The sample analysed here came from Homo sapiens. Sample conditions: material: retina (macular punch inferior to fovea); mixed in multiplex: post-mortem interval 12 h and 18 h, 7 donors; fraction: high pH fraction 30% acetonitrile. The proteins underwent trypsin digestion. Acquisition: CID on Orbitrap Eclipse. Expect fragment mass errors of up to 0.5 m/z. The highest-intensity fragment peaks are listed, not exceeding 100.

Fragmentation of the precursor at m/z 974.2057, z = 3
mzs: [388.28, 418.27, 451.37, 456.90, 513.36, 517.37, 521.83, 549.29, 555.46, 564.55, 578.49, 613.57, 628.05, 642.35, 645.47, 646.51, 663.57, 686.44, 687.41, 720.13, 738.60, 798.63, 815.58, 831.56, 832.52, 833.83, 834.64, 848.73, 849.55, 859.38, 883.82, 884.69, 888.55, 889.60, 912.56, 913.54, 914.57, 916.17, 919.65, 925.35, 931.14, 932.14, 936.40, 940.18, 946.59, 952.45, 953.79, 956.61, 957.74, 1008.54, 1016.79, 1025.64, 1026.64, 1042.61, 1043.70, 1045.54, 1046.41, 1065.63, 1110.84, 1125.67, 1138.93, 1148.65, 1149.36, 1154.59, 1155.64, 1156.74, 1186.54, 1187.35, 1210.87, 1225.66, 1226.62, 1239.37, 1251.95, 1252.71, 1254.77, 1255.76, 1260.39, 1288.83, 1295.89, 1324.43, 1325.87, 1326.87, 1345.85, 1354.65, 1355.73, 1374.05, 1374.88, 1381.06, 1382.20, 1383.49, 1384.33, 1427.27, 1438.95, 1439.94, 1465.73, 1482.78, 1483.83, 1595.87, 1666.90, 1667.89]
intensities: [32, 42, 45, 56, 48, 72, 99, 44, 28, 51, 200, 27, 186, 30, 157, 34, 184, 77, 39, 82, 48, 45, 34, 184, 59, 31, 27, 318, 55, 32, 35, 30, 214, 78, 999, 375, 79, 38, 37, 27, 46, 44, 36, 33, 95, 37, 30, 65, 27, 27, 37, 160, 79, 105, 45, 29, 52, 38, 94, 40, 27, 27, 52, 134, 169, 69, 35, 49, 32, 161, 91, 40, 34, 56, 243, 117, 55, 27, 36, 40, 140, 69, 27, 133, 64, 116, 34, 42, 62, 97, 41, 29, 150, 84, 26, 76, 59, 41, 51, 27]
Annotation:
549.29	y5
686.44	y6
815.58	y7
912.56	y8
1154.59	y10
1225.66	y11
1354.65	y12
1482.78	y13
1595.87	y14
798.63	y14^2
1666.90	y15
1045.54	y20^2
418.27	b1
517.37	b2
645.47	b3
831.56	b4
888.55	b5
1042.61	b7
521.83	b7^2
1155.64	b8
1254.77	b9
628.05	b9^2
1325.87	b10
663.57	b10^2
1438.95	b11
720.13	b11^2
848.73	b13^2
1260.39	b20^2
1288.83	b21^2
1324.43	b22^2
1374.05	b23^2
1025.64	y9 or b7-17
646.51	b3 13C
687.41	y6 13C
832.52	b4 13C
889.60	b5 13C
913.54	y8 13C
1043.70	b7 13C
1156.74	b8 13C
1226.62	y11 13C
1255.76	b9 13C
1326.87	b10 13C
1355.73	y12 13C
1439.94	b11 13C
1483.83	y13 13C
1667.89	y15 13C
Sequence: [TMTpro]-LVQWGPGLVALQEAEIPEHFGAVR (secure)
Elemental formula: C129[13C]7H211N33[15N]2O36 | Monoisotopic mass: 2919.5932 Da | Mass error: +0.7 ppm | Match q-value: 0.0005 | Protein: Echinoderm microtubule-associated protein-like 3 (EML3, Q32P44) | Residues: 538-561 | Residues whose order the peaks leave open: P6-G7, E15-I16